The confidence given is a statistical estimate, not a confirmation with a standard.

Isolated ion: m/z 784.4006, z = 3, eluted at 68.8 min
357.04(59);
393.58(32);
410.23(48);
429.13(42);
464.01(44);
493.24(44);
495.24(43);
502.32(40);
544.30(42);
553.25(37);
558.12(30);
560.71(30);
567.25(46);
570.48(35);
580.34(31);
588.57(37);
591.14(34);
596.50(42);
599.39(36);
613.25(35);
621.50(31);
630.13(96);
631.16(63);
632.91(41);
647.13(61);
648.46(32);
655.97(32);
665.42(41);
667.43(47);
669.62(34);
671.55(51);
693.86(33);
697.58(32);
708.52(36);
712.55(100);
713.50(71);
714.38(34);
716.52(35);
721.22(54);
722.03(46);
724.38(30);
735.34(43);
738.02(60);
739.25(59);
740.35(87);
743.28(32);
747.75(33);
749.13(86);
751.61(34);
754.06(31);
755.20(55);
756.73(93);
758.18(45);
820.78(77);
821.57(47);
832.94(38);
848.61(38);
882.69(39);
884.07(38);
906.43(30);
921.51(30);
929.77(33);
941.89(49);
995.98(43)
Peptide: NQLDPEWITENEGIPLVEVR [probable, 90%]
PTMs: none; Theoretical neutral mass: 2350.1805 Da; Error: -0.2 ppm; Bond coverage: 3 of 19; Protein: AAA+ ATPase domain-containing protein (TCDM_04102, V5DIG4); Taxon: Trypanosoma cruzi; Neutral mass: 2350.180 Da; Order not fixed by the main ion series: N1-E12, G13-I14, P15-L16, V17-R20
Annotated peaks: y4 = 502.32, y6 = 712.55, b12(2+) or y13(2+) = 735.34, y8 = 882.69

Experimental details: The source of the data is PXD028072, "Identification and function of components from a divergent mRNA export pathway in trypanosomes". The sample was sourced from Trypanosoma cruzi Dm28c. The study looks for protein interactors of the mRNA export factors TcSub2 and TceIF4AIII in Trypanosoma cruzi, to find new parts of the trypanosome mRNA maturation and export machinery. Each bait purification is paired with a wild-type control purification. Conditions of this sample: strain: Dm28c; genotype: wild type. Digestion enzyme: trypsin. Measured on LTQ Orbitrap XL ETD. Fragment m/z values are accurate only to about 0.5.